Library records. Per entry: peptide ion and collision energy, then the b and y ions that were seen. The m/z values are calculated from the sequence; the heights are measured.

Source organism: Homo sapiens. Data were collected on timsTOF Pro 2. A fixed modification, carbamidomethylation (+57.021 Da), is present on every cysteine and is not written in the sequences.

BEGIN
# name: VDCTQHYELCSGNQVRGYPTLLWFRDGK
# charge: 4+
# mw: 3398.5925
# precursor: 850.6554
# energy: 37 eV
M/Z, relative abundance, label
204.134, 40, y2
404.709, 89, y6(2+)
517.206, 61, b8(2+)
517.793, 60, y8(2+)
616.843, 59, y10(2+)
622.331, 38, y5
808.410, 100, y6
904.362, 23, b7
918.499, 54, y15(2+)
921.494, 32, y7
1004.032, 46, y17(2+)
1034.578, 40, y8
1084.468, 35, b18(2+)
1127.563, 38, y19(2+)
1183.518, 49, b20(2+)
1240.060, 68, b21(2+)
1248.626, 58, y21(2+)
1296.602, 39, b22(2+)
END

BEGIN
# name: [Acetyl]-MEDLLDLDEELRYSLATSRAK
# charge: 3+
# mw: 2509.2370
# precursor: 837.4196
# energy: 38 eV
M/Z, relative abundance, label
303.101, 5, b2
373.730, 58, y7(2+)
418.128, 100, b3
498.777, 55, y9(2+)
531.212, 70, b4
562.331, 25, y5
576.828, 8, y10(2+)
633.368, 32, y6
633.370, 96, y11(2+)
644.296, 45, b5
697.891, 40, y12(2+)
746.452, 31, y7
759.323, 36, b6
762.412, 35, y13(2+)
819.926, 44, y14(2+)
833.484, 31, y8
839.387, 27, b13(2+)
872.407, 69, b7
876.468, 65, y15(2+)
933.981, 77, y16(2+)
939.445, 71, b15(2+)
990.523, 57, y17(2+)
996.547, 25, y9
1047.066, 67, y18(2+)
1104.579, 44, y19(2+)
1116.477, 31, b9
1169.100, 29, y20(2+)
END

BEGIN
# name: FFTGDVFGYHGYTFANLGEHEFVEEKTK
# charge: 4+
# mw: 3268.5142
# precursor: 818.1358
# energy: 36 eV
M/Z, relative abundance, label
248.160, 50, y2
295.144, 100, b2
376.255, 39, y3
396.192, 40, b3
453.213, 27, b4
505.298, 36, y4
568.240, 33, b5
573.793, 40, y9(2+)
634.341, 32, y5
666.825, 58, y11(2+)
667.309, 55, b6
723.367, 25, y12(2+)
733.409, 35, y6
780.389, 42, y13(2+)
814.377, 64, b7
815.907, 18, y14(2+)
820.364, 9, b14(2+)
880.477, 20, y7
889.441, 10, y15(2+)
1009.520, 22, y8
1021.497, 22, y17(2+)
1034.462, 32, b9
1050.008, 32, y18(2+)
1118.537, 18, y19(2+)
1146.579, 11, y9
1171.521, 44, b10
1228.579, 28, y21(2+)
1332.643, 32, y11
END

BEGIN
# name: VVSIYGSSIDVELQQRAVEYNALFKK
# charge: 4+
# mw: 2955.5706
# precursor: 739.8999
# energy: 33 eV
M/Z, relative abundance, label
286.176, 100, b3
562.324, 11, b5
919.002, 23, y15(2+)
1026.050, 65, y17(2+)
1126.108, 91, y19(2+)
1198.134, 74, y21(2+)
END

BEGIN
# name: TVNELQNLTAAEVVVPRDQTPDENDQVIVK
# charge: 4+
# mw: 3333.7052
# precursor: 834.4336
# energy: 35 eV
M/Z, relative abundance, label
359.265, 48, y3
444.209, 49, b4
557.293, 53, b5
578.796, 56, y10(2+)
629.320, 58, y11(2+)
685.352, 34, b6
701.419, 39, y6
799.394, 45, b7
828.913, 71, y14(2+)
877.439, 53, y15(2+)
912.479, 5, b8
926.974, 31, y16(2+)
944.505, 46, y8
976.508, 56, y17(2+)
1013.526, 25, b9
1026.042, 68, y18(2+)
1039.547, 54, b19(2+)
1084.563, 26, b10
1090.071, 28, b20(2+)
1090.563, 100, y19(2+)
1126.082, 47, y20(2+)
1155.600, 35, b11
1156.584, 27, y10
1161.600, 32, y21(2+)
1212.124, 50, y22(2+)
1284.643, 30, b12
END

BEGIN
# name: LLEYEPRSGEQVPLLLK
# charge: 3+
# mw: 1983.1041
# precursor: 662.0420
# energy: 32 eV
M/Z, relative abundance, label
356.218, 60, b3
486.365, 39, y4
519.281, 25, b4
583.418, 35, y5
648.324, 88, b5
668.901, 100, y12(2+)
733.422, 83, y13(2+)
806.422, 67, b14(2+)
814.954, 56, y14(2+)
879.475, 65, y15(2+)
919.507, 41, b16(2+)
936.017, 45, y16(2+)
END